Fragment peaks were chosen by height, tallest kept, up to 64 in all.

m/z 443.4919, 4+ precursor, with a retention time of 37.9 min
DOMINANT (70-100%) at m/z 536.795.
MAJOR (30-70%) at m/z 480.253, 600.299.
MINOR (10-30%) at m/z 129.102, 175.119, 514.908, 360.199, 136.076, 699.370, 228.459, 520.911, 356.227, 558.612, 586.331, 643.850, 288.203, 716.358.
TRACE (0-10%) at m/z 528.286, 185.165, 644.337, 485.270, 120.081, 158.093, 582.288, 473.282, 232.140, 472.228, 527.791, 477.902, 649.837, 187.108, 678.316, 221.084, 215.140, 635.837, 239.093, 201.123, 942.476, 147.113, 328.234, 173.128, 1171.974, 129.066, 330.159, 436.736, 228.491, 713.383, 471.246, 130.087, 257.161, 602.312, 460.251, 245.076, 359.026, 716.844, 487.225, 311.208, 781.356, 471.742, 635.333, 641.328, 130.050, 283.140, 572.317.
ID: KGAVEDVISRNEIQGR
Chance of being right: 99%
Molecular formula: C73H127N25O26
Calculated monoisotopic mass: 1769.9384 Da
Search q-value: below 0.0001
Stretches of unproven order: K1-A3, N11-E12
Fragment matches:
175.119 → y1
232.140 → y2
360.199 → y3
473.282 → y4
716.358 → y6
436.736 → y7++
480.253 → y8++
536.795 → y9++
586.331 → y10++
643.850 → y11++
257.161 → b3
356.227 → b4
485.270 → b5
600.299 → b6
699.370 → b7
528.286 → b10++
649.837 → b12++
158.093 → y1-NH3
942.476 → y8-NH3
471.246 → y8-H2O++
471.742 → y8-NH3++
527.791 → y9-H2O++
635.333 → y11-NH3++
120.081 → b3-H2O++
582.288 → b6-H2O
641.328 → b12-NH3++
328.234 → a4
129.066 → internal-GA
173.128 → internal-IS-CO
201.123 → internal-IS
245.076 → internal-ED
487.225 → internal-SRNE

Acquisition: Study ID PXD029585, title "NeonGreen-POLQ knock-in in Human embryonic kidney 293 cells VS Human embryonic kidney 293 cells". Organism(s): Homo sapiens. Conditions of this sample: strain: HEK-293T; material: nuclear extract; extract: mNeonGreen-Trap immunoprecipitation. Proteins were digested with trypsin. Peptides were fragmented with HCD and the spectra were recorded on Orbitrap Exploris 480.